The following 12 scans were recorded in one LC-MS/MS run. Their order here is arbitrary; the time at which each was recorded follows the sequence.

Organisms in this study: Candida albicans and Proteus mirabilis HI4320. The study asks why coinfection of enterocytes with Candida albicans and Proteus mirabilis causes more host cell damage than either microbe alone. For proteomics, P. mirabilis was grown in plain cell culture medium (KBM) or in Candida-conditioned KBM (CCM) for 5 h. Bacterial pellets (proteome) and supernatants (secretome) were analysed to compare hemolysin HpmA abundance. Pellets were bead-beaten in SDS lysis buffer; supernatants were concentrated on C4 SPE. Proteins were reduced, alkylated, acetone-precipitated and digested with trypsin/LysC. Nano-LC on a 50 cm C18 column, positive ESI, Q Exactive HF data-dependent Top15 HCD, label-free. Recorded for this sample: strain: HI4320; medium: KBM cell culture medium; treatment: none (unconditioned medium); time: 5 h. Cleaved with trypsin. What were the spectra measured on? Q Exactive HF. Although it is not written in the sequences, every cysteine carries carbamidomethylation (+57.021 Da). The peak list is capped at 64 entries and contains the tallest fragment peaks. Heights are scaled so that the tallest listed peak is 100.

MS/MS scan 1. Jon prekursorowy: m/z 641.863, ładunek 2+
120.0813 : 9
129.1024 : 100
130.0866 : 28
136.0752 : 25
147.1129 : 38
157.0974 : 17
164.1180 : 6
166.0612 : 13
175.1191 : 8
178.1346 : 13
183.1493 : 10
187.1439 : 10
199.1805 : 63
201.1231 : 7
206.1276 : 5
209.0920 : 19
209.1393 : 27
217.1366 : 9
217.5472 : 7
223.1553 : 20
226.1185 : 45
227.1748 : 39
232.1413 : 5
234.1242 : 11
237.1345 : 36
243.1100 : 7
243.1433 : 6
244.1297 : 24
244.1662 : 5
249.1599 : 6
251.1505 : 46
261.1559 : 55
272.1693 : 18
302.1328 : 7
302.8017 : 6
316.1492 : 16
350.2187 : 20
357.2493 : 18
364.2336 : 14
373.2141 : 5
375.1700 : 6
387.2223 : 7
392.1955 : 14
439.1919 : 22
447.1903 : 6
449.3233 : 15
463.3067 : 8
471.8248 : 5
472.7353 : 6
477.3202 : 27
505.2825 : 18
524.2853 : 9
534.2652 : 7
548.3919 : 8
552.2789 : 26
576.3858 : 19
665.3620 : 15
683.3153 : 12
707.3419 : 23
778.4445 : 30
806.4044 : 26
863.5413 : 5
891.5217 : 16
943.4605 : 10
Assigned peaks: 129.1024 y1-H2O | 199.1805 a2 | 261.1559 y2 | 227.1748 b2 | 147.1129 y1 | 778.4445 b7 | 130.0866 y1-NH3 | 477.3202 b4 | 806.4044 y7 | 244.1297 y2-NH3 | 707.3419 y6 | 439.1919 HVSD internal | 350.2187 LHV internal | 576.3858 b5 | 505.2825 y4 | 316.1492 SDL internal | 891.5217 b8 | 449.3233 a4 | 364.2336 LLH internal | 392.1955 y3 | 943.4605 y8 | 548.3919 a5 | 302.1328 VSD internal | 447.1903 SDLM internal | 243.1433 y2-H2O | 375.1700 y3-NH3
Interpretation: LLLHVSDLMNK, 0.99
tR = 77.7 min

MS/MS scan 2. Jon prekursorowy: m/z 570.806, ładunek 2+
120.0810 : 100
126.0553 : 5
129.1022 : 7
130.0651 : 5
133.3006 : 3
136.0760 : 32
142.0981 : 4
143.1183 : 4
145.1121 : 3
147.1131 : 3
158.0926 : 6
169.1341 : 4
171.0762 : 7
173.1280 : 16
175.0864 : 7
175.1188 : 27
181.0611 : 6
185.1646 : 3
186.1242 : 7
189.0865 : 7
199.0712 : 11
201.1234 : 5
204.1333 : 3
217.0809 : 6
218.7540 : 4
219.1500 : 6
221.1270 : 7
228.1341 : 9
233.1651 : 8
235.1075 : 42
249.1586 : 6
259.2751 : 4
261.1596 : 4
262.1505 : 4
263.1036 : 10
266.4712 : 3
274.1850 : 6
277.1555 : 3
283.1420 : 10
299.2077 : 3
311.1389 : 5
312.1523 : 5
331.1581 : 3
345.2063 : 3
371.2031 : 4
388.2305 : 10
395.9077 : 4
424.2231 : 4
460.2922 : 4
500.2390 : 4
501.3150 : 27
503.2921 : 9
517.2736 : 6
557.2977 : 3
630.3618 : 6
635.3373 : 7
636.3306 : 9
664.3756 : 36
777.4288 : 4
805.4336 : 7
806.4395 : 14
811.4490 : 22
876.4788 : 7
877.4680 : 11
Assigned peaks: 120.0810 F immonium | 664.3756 y5 | 136.0760 Y immonium | 501.3150 y4 | 175.1188 y1 | 811.4490 y6 | 173.1280 SL-CO internal | 199.0712 b2-H2O | 283.1420 FY-CO internal | 388.2305 y3 | 228.1341 LN internal | 233.1651 LF-CO internal | 189.0865 a2 | 274.1850 y2 | 158.0926 y1-NH3 | 249.1586 YL-CO internal | 217.0809 b2 | 311.1389 FY internal | 201.1234 SL internal | 312.1523 b3-H2O | 371.2031 y3-NH3 | 424.2231 LFY internal | 261.1596 LF internal | 277.1555 YL internal
Interpretation: ESLFYLNVR, 0.99
tR = 102.4 min

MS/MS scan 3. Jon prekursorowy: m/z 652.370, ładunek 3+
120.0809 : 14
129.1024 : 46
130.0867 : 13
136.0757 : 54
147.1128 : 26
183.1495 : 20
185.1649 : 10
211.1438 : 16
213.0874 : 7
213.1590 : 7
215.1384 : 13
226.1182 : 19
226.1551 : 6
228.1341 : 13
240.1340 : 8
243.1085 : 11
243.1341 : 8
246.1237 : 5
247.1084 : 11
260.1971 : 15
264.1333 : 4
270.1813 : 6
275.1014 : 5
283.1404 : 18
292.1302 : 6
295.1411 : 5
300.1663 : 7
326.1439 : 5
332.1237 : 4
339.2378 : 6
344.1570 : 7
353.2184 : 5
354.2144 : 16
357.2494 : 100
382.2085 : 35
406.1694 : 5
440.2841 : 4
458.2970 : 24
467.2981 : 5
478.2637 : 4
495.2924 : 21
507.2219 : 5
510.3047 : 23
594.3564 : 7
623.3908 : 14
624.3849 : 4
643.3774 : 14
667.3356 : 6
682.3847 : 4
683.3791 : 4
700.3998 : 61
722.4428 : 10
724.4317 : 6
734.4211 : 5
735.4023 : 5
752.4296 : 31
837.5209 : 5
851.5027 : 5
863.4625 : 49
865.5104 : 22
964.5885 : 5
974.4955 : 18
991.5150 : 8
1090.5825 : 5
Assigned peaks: 357.2494 y3 | 700.3998 y7 | 136.0757 Y immonium | 863.4625 y8 | 129.1024 y1-H2O | 382.2085 PQGV internal | 752.4296 b7 | 147.1128 y1 | 458.2970 y4 | 865.5104 b8 | 495.2924 PQGVI internal | 183.1495 PL-CO internal | 226.1182 PQ internal | 283.1404 PQG internal | 974.4955 y9-NH3 | 354.2144 KPQ internal | 211.1438 PL internal | 260.1971 y2 | 643.3774 y6 | 215.1384 a2 | 130.0867 y1-NH3 | 228.1341 VQ internal | 243.1085 GGQ internal | 185.1649 VI-CO internal | 243.1341 b2 | 991.5150 y9 | 344.1570 GGQT internal | 594.3564 PQGVIV internal | 213.1590 VI internal | 339.2378 y3-H2O | 270.1813 GVI internal | 226.1551 KP internal | 292.1302 QY internal | 724.4317 a7 | 964.5885 b9 | 353.2184 b3-H2O | 1090.5825 y10 | 837.5209 a8 | 735.4023 b7-NH3 | 734.4211 b7-H2O | 406.1694 QYGG internal | 440.2841 y4-H2O | 683.3791 y7-NH3 | 264.1333 QY-CO internal | 682.3847 y7-H2O
Interpretation: IEKPQGVIVQYGGQTPLK, 0.99
tR = 66.8 min

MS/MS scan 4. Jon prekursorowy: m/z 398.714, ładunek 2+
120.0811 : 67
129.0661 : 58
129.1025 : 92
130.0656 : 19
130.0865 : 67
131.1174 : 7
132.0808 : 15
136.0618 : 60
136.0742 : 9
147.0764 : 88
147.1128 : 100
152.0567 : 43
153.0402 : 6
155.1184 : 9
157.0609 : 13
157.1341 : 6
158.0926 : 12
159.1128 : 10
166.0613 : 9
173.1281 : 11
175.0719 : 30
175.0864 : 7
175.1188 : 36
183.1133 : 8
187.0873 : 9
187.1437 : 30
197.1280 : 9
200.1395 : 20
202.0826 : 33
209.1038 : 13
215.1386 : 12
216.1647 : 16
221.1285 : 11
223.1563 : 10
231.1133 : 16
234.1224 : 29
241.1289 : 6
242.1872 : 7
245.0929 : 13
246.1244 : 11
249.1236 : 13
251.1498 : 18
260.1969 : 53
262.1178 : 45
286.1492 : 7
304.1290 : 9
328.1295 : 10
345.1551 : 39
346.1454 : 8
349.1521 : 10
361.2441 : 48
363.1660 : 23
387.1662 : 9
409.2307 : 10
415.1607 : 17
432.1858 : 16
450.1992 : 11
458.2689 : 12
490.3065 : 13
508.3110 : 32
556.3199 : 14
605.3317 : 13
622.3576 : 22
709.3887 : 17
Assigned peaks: 147.1128 y1 | 129.1025 y1-H2O | 147.0764 a2 | 130.0865 y1-NH3 | 120.0811 F immonium | 260.1969 y2 | 361.2441 y3 | 345.1551 NFT-H2O internal | 508.3110 y4 | 175.0719 b2 | 363.1660 NFT internal | 622.3576 y5 | 709.3887 y6 | 157.0609 b2-H2O | 605.3317 y5-NH3 | 490.3065 y4-H2O | 450.1992 SNFT internal | 349.1521 SNF internal | 242.1872 y2-H2O
Interpretation: SSNFTLK, 0.99
tR = 27.1 min

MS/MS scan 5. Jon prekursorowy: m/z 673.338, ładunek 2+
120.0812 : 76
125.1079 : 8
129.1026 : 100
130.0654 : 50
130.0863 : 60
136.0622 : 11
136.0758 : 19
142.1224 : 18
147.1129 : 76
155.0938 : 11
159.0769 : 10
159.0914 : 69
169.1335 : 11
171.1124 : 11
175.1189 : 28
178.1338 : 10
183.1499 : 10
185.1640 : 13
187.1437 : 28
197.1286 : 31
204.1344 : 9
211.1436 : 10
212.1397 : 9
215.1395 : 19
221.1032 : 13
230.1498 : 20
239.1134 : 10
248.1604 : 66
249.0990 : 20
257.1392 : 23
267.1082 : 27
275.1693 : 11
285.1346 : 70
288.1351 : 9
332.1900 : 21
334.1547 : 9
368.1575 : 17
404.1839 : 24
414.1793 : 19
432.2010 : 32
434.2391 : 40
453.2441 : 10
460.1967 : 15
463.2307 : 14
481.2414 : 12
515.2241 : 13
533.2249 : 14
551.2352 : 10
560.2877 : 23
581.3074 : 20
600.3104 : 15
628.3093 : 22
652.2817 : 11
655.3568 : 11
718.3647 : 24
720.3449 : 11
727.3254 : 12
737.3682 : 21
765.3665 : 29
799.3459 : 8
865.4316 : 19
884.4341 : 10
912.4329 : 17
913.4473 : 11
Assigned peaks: 129.1026 y1-H2O | 120.0812 F immonium | 147.1129 y1 | 285.1346 HF internal | 159.0914 W immonium | 248.1604 y2 | 130.0863 y1-NH3 | 434.2391 y3 | 432.2010 FHF internal | 197.1286 b2-H2O | 765.3665 b6 | 187.1437 a2 | 267.1082 EH internal | 718.3647 y5 | 257.1392 HF-CO internal | 628.3093 b5 | 737.3682 a6 | 249.0990 EH-H2O internal | 230.1498 y2-H2O | 581.3074 y4 | 865.4316 y6 | 215.1395 b2 | 414.1793 EHF internal | 368.1575 TEH internal | 912.4329 b7 | 600.3104 a5 | 463.2307 b4-H2O | 515.2241 TEHF internal | 481.2414 b4 | 453.2441 a4 | 551.2352 EHFH internal | 239.1134 EH-CO internal | 884.4341 a7 | 334.1547 FW internal | 288.1351 WT internal
Interpretation: LTEHFHFWTK, 0.99
tR = 57.0 min

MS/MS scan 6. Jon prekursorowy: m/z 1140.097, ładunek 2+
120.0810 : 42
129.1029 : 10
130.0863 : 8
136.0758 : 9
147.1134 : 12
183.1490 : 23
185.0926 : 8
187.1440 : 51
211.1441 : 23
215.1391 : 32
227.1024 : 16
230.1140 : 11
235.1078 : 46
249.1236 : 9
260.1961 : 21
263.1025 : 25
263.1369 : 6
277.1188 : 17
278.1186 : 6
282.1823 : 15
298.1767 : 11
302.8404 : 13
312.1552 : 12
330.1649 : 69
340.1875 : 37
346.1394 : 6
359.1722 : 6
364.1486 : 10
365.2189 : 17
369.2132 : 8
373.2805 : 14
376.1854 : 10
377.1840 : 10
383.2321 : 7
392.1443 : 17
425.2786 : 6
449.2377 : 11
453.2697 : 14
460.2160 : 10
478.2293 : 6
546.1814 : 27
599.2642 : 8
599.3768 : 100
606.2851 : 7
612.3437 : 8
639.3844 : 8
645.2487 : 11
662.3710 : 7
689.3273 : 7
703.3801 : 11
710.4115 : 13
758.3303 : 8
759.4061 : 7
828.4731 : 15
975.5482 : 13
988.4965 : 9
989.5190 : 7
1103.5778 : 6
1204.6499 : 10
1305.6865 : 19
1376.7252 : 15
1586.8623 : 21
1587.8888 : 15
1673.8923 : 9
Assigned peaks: 599.3768 y5 | 330.1649 b3 | 187.1440 a2 | 235.1078 DF-CO internal | 120.0810 F immonium | 340.1875 PEL internal | 215.1391 b2 | 263.1025 DF internal | 211.1441 PL internal | 183.1490 PL-CO internal | 260.1961 y2 | 1586.8623 y14 | 1305.6865 y11 | 277.1188 FE internal | 392.1443 DFE internal | 227.1024 PE internal | 828.4731 y7 | 1376.7252 y12 | 282.1823 PLA internal | 373.2805 y3 | 453.2697 PELL internal | 710.4115 y6-NH3 | 975.5482 y8 | 312.1552 b3-H2O | 147.1134 y1 | 230.1140 TQ internal | 298.1767 SPL internal | 377.1840 TQF internal | 1204.6499 y10 | 364.1486 FES internal | 376.1854 LDF internal | 129.1029 y1-H2O | 249.1236 FT internal | 1673.8923 y15 | 130.0863 y1-NH3 | 369.2132 SPLA internal | 185.0926 SP internal | 606.2851 b5 | 359.1722 TQF-H2O internal | 478.2293 TTQF internal | 346.1394 FES-H2O internal
Interpretation: TLDFESPLATTQFTQPELLK, 0.99
tR = 157.3 min

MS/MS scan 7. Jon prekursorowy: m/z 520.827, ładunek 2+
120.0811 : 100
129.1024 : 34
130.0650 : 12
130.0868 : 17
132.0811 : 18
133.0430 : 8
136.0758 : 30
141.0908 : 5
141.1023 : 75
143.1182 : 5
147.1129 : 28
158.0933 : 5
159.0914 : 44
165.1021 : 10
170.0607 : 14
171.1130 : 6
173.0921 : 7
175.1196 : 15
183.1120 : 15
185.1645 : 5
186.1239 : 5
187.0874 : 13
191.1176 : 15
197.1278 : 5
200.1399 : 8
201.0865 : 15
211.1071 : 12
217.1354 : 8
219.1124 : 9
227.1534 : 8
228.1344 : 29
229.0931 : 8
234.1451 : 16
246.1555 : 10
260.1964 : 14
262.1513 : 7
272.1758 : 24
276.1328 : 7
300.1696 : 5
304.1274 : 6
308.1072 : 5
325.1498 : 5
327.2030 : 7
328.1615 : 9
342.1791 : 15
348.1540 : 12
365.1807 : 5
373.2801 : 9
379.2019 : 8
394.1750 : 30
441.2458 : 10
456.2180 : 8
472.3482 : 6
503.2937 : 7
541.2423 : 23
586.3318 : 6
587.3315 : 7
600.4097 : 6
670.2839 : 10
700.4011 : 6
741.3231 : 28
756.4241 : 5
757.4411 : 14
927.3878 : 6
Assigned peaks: 129.1024 y1-H2O | 228.1344 b2 | 147.1129 y1 | 130.0868 y1-NH3 | 342.1791 b3 | 260.1964 y2 | 211.1071 b2-NH3 | 441.2458 b4 | 373.2801 y3 | 200.1399 a2 | 600.4097 y5 | 472.3482 y4 | 325.1498 b3-NH3
Interpretation: INNVQVILK, 0.99
Probably mixed in: IWAEFCSK/2 at m/z 520.75, with 234.1451 y2 | 300.1696 b2 | 394.1750 y3 | 541.2423 y4 | 670.2839 y5 | 741.3231 y6
tR = 57.3 min

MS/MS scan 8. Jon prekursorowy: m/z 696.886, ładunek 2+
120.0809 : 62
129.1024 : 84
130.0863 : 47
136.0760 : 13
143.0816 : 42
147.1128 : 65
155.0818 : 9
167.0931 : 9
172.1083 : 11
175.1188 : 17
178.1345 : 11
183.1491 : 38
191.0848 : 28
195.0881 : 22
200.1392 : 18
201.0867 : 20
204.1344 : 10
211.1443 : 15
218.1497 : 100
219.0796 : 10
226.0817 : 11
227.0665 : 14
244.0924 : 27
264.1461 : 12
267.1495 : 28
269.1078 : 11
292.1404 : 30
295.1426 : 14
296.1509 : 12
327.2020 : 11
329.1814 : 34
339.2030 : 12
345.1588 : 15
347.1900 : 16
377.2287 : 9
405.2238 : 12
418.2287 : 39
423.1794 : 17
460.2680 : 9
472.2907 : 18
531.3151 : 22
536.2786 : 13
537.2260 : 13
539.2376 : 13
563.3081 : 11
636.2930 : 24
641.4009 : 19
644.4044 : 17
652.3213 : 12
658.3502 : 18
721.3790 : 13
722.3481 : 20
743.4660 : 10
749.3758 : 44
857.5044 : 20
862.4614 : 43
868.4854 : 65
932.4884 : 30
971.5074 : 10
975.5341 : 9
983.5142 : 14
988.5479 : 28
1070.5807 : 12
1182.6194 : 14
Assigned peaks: 218.1497 y2 | 129.1024 y1-H2O | 147.1128 y1 | 130.0863 y1-NH3 | 749.3758 b7 | 862.4614 b8 | 418.2287 y4 | 183.1491 a2 | 329.1814 y3-H2O | 292.1404 PGH internal | 988.5479 y9 | 636.2930 PGHMNV internal | 195.0881 GH internal | 531.3151 y5 | 857.5044 y8 | 201.0867 AE internal | 200.1392 y2-H2O | 644.4044 y6 | 423.1794 PGHM internal | 347.1900 y3 | 345.1588 MNV internal | 211.1443 b2 | 1182.6194 y11 | 537.2260 PGHMN internal | 721.3790 a7 | 405.2238 b4 | 563.3081 y10^2+ | 327.2020 NVL internal | 269.1078 HM internal | 743.4660 y7 | 155.0818 PG internal | 167.0931 GH-CO internal | 377.2287 a4 | 975.5341 b9
Interpretation: LPGHMNVLLAEAK, 0.99
tR = 67.1 min

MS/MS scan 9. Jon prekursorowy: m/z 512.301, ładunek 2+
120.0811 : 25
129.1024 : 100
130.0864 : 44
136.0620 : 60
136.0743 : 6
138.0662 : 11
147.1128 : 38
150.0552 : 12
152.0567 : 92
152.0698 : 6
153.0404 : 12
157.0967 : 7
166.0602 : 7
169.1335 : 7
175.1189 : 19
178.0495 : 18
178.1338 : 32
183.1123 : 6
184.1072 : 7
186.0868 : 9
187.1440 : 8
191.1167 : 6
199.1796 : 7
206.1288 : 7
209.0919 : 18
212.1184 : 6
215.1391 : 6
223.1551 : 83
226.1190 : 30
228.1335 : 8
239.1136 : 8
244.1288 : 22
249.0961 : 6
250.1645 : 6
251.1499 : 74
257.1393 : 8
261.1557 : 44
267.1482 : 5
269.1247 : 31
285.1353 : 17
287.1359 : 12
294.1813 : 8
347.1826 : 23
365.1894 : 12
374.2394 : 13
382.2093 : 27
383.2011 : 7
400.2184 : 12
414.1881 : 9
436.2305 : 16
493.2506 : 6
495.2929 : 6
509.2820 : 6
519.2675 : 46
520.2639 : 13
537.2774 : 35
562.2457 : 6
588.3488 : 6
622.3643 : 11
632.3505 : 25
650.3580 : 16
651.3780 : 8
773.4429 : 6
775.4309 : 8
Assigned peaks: 129.1024 y1-H2O | 223.1551 a2 | 251.1499 b2 | 519.2675 b5-H2O | 261.1557 y2 | 130.0864 y1-NH3 | 147.1128 y1 | 537.2774 b5 | 269.1247 NAT-H2O internal | 632.3505 b6-H2O | 347.1826 b3-H2O | 244.1288 y2-NH3 | 650.3580 b6 | 436.2305 b4 | 374.2394 y3 | 365.1894 b3 | 400.2184 LNAT internal | 287.1359 NAT internal | 622.3643 a6 | 509.2820 a5
Interpretation: HLNATIINK, 0.99
tR = 25.9 min

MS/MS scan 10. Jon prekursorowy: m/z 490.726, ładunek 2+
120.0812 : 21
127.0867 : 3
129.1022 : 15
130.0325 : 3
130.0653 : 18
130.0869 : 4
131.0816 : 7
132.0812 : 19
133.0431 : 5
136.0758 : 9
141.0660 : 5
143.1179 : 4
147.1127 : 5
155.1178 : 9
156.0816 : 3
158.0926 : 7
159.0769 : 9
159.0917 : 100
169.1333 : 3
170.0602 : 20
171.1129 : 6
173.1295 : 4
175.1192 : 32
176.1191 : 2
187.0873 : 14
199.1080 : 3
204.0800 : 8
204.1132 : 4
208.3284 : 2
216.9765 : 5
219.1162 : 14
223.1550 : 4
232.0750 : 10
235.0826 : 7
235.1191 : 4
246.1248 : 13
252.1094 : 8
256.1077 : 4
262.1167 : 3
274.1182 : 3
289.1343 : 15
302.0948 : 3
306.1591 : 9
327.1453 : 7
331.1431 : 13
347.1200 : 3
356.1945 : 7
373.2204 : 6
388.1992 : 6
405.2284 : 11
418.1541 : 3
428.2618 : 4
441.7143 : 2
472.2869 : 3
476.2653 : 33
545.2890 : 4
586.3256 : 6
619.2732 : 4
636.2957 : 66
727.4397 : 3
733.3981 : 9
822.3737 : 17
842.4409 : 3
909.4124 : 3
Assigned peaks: 159.0917 W immonium | 636.2957 y5 | 476.2653 y4 | 175.1192 y1 | 822.3737 y6 | 289.1343 y2-NH3 | 246.1248 SW-CO internal | 331.1431 CAV internal | 405.2284 y3 | 232.0750 CA internal | 159.0769 b2 | 306.1591 y2 | 204.0800 CA-CO internal | 131.0816 a2 | 327.1453 b3-H2O | 158.0926 y1-NH3 | 388.1992 y3-NH3 | 171.1129 AV internal | 133.0431 C(cam) immonium | 141.0660 b2-H2O | 619.2732 y5-NH3 | 143.1179 AV-CO internal | 256.1077 SW-H2O internal | 274.1182 SW internal | 909.4124 y7 | 418.1541 WCA internal | 347.1200 WC internal
Interpretation: ASWCAVMR, 0.99
tR = 48.0 min

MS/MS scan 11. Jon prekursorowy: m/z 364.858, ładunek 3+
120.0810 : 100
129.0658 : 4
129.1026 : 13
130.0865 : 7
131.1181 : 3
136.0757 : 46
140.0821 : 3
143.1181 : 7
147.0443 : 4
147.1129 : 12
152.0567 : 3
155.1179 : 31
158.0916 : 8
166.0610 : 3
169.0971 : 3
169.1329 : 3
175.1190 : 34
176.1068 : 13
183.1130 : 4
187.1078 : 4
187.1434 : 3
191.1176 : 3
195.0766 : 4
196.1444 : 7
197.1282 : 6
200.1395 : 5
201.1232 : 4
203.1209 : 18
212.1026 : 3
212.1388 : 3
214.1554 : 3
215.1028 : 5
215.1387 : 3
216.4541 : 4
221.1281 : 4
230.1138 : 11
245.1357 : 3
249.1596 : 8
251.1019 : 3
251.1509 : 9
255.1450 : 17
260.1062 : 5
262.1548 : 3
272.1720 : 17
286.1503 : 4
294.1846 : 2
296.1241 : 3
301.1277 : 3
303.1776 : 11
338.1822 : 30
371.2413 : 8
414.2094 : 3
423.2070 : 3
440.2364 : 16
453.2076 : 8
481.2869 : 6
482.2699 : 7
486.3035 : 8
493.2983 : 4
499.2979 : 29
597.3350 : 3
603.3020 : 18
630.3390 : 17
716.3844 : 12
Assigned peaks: 120.0810 F immonium | 136.0757 Y immonium | 175.1190 y1 | 603.3020 y4 | 440.2364 y3 | 716.3844 y5 | 303.1776 y2 | 158.0916 y1-NH3 | 286.1503 y2-NH3 | 221.1281 a2 | 414.2094 y6-NH3^2+ | 423.2070 y3-NH3
Interpretation: FTQLYHQR, 0.99
tR = 24.0 min

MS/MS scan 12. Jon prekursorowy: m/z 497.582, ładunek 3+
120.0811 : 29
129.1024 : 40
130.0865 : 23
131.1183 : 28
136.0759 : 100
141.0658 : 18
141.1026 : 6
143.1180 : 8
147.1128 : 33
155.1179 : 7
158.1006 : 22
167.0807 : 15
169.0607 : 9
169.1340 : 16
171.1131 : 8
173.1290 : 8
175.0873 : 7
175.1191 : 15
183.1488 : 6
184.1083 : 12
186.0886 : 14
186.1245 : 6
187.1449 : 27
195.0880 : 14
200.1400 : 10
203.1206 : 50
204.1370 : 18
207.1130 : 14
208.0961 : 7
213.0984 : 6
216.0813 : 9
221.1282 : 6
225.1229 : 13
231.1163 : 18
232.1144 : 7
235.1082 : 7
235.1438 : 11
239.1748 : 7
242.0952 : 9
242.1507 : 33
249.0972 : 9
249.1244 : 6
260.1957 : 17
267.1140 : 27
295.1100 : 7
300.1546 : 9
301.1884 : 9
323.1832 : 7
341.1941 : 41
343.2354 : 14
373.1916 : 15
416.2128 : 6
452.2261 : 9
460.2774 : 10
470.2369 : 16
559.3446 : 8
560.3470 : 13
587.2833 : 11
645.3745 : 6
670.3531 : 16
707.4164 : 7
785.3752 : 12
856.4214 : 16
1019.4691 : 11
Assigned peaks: 136.0759 Y immonium | 341.1941 y3 | 129.1024 y1-H2O | 147.1128 y1 | 242.1507 b2 | 130.0865 y1-NH3 | 204.1370 y2 | 470.2369 y4 | 856.4214 y8 | 670.3531 y6 | 373.1916 b3 | 225.1229 b2-NH3 | 785.3752 y7 | 452.2261 y4-H2O | 323.1832 y3-H2O | 186.1245 y2-H2O
Interpretation: IQMVYADSIEHGK, 0.99
tR = 49.0 min